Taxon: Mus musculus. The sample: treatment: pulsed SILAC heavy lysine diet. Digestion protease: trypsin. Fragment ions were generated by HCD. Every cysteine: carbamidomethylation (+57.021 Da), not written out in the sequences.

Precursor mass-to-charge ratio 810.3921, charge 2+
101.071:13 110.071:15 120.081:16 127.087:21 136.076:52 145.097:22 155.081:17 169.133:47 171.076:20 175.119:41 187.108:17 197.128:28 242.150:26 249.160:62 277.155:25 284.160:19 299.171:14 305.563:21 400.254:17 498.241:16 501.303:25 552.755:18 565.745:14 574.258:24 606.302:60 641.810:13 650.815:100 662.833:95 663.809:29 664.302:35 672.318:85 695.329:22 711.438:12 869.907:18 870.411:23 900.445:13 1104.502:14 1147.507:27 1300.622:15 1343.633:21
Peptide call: LYPVSCHR[Deamidated]GCTLR (low)
Precursor neutral mass: 1618.770 Da
Marked peaks: imm(H) 110.07, imm(Y) 136.08, internal-PV-CO 169.13, y1 175.12, internal-VS 187.11, internal-PV 197.13, a2 249.16, b2 277.16, internal-PVS 284.16, y9-NH3^2 565.75, y9^2 574.26, y5 606.30, y11-NH3^2 663.81, y11^2 672.32, y7 900.45, y9 1147.51, y11 1343.63